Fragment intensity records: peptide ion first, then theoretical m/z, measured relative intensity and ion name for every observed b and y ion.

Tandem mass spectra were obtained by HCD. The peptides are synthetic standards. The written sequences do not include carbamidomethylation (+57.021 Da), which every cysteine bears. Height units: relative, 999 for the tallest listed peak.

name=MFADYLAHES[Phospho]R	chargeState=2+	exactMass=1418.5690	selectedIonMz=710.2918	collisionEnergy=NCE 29
279.116[999] (b2)|465.180[509] (b4)|350.153[420] (b3)|1141.467[410] (y9)|679.256[320] (y5)|955.403[260] (y7)|792.340[230] (y6)|175.119[220] (y1)|
608.219[210] (y4)|628.244[200] (b5)|1070.430[170] (y8)|949.424[150] (b8)|741.328[110] (b6)|342.117[70] (y2)|571.237[60] (y9++)|644.772[60] (y10++)|
812.365[60] (b7)

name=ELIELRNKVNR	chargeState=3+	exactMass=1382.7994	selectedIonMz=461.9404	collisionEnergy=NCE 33
571.344[999] (y9++)|514.802[989] (y8++)|450.280[549] (y7++)|175.119[140] (y1)|627.886[110] (y10++)|243.134[90] (b2)|393.738[90] (y6++)|388.230[80] (y3)|
289.162[60] (y2)|630.368[50] (y5)|516.325[30] (y4)

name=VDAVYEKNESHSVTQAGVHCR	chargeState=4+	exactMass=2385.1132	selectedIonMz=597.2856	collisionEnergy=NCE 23
667.978[999] (y17+++)|286.140[333] (b3)|701.001[333] (y18+++)|724.680[333] (y19+++)|763.022[333] (y20+++)|215.103[166] (b2)|446.883[166] (y12+++)

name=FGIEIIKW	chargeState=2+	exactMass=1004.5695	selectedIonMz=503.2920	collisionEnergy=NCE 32
333.192[999] (y2)|205.097[709] (y1)|858.508[480] (y7)|688.403[450] (y5)|447.224[310] (b4)|446.276[300] (y3)|559.360[270] (y4)|318.181[180] (b3)|
560.308[130] (b5)|801.487[80] (y6)